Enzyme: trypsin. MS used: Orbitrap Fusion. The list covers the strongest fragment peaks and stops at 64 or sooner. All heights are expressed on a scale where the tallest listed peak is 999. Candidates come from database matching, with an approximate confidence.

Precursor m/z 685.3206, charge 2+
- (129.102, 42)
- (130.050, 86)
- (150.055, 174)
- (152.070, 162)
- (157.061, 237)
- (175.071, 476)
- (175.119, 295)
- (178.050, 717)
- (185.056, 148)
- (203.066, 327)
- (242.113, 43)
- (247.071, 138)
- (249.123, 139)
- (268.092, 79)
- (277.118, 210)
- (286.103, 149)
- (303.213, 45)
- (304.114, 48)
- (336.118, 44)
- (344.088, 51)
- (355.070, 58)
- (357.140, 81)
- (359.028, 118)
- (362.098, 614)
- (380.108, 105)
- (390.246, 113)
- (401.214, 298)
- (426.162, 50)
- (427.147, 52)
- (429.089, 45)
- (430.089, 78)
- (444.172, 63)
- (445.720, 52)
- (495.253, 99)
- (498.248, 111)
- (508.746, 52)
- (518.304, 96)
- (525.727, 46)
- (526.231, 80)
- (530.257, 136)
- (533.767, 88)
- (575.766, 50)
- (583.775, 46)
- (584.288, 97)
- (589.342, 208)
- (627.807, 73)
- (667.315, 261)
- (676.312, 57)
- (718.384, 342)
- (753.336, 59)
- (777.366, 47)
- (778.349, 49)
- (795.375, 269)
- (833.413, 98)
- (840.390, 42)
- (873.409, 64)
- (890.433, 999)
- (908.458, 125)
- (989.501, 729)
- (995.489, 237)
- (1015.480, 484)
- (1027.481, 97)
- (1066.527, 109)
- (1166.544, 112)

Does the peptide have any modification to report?
No, nothing to report.

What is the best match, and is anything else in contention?
DSTASIQHEPER
Reliability: 99%
Other contenders: none in contention

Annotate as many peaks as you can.
175.07,a2+
175.12,y1+
185.06,b2-H2O+
203.07,b2+
286.10,b3-H2O+
304.11,b3+
357.14,b4-H2O+
401.21,y3+
444.17,b5-H2O+
498.25,y8++
530.26,y4+
533.77,y9++
584.29,y10++
627.81,y11++
667.32,y5+
676.31,parent-H2O++
777.37,y6-H2O+
778.35,y6-NH3+
795.38,y6+
840.39,b8+
908.46,y7+
995.49,y8+
1066.53,y9+

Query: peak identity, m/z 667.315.
The identity of the m/z 667.315 peak is y5+: the last 5 residues (HEPER), charge 1+.

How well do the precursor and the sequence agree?
By calculation the m/z is 685.3208, which means an error of -0.2 ppm.

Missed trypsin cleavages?
No missed sites.